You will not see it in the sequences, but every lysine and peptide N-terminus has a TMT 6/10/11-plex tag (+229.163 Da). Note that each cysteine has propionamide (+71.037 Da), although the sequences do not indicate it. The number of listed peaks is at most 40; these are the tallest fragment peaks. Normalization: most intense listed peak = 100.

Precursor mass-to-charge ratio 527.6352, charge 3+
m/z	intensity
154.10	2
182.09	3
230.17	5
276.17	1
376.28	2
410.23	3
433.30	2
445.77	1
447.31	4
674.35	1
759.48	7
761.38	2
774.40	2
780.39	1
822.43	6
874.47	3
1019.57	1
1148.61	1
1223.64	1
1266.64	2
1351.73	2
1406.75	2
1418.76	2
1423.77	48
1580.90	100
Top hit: GKDMEEGK
P(correct): 90%
Mods: only the fixed ones; Molecular formula: C59[13C]12H120N13[15N]3O21S; Calculated monoisotopic mass: 1579.8848 Da; Explained intensity: 62%; Backbone bonds with an ion: 5 of 7; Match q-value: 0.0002; Species: Mus musculus; Residues whose order the peaks leave open: G1-D3
Interpreted peaks:
154.10	2	none
182.09	3	none
230.17	5	whole tag
276.17	1	none
376.28	2	y1
410.23	3	none
433.30	2	y2
445.77	1	b4 2+
447.31	4	none
674.35	1	y4-NH3
759.48	7	b3
761.38	2	none
774.40	2	none
780.39	1	none
822.43	6	y5
874.47	3	none
1019.57	1	b5
1148.61	1	b6
1223.64	1	none
1266.64	2	none
1351.73	2	none
1406.75	2	none
1418.76	2	none
1423.77	48	none
1580.90	100	prec

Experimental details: Derived from Mus musculus. Sample details: material: brain myelin; mixed conditions: wild type and FA2H knockout at 6, 13 and 17 months. The proteins underwent trypsin digestion. Measurements were performed with LTQ Orbitrap Velos as the instrument. Charge deconvolution was applied to those fragments whose charge was readable.